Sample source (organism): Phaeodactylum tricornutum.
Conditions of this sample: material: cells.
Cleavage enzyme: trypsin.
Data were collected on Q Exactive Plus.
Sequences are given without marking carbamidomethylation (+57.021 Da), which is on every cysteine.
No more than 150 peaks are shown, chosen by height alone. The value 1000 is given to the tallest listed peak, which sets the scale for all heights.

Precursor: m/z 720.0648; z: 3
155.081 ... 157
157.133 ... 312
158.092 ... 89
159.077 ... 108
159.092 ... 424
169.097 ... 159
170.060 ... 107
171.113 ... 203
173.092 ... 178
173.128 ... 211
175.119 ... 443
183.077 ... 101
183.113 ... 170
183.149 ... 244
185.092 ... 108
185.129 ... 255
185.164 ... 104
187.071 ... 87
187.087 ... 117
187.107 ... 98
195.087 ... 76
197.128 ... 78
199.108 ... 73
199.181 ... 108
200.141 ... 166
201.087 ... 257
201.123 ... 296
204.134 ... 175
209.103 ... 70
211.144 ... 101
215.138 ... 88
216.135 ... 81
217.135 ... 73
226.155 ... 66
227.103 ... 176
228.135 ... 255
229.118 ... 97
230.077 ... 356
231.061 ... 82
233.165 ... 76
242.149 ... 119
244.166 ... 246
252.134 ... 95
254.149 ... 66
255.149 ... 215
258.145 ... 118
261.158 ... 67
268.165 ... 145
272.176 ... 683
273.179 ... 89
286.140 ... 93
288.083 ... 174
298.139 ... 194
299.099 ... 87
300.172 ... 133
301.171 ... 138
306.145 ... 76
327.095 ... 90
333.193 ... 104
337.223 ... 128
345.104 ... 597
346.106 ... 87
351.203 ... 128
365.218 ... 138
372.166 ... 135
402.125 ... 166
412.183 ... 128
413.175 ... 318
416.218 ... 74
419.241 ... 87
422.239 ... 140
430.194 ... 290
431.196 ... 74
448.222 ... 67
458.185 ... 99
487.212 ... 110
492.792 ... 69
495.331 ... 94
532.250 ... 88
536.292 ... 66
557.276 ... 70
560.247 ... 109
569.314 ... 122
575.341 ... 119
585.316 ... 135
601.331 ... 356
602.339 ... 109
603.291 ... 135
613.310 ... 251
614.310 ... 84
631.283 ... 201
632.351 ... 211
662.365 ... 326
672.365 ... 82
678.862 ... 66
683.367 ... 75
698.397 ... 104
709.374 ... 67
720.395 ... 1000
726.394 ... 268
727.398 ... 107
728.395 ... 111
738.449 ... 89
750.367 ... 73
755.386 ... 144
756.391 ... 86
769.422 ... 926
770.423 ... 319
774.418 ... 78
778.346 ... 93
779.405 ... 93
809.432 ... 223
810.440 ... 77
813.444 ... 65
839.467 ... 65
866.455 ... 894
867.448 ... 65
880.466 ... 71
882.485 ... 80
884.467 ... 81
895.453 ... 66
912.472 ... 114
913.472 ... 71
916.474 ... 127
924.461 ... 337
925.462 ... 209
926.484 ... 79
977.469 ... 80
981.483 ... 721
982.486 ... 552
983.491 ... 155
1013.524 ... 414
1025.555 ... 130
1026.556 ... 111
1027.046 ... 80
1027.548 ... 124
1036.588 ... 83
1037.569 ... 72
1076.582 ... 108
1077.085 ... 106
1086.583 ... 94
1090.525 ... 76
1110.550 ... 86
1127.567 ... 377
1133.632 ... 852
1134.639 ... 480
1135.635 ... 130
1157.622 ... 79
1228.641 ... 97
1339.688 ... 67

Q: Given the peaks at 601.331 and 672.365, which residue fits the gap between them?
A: Gap 71.034: alanine (A), residue mass 71.037.

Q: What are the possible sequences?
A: {"WILQYAHIPGPLPAPLTDR": "confident, 99%"}

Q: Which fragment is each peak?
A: 158.092 y1-NH3 | 159.092 Imm-W | 175.119 y1 | 252.134 internal-PGP | 268.165 internal-IPG | 272.176 a2 | 273.179 a2 13C | 300.172 b2 | 301.171 y5^2 | 365.218 internal-IPGP | 372.166 internal-YAH | 419.241 internal-AHIP | 448.222 b7-NH3^2 | 601.331 y5 | 602.339 y5 13C | 672.365 y6 | 769.422 y7 | 770.423 y7 13C | 809.432 y15^2 | 895.453 b7-NH3 | 912.472 b7 | 913.472 b7 13C | 1025.555 b8 | 1026.556 b8 13C | 1036.588 y10 | 1133.632 y11 | 1134.639 y11 13C | 1135.635 y11 13C2

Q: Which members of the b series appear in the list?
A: b2, b7 and b8.

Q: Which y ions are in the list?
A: y1, y5, y6, y7, y10, y11 and y15.

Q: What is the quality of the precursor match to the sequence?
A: The calculated m/z is 720.0651, so the error is -0.4 ppm.

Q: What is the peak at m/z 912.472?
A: At m/z 912.472 the ion is b7, which denotes the first 7 residues (WILQYAH), charge 1+.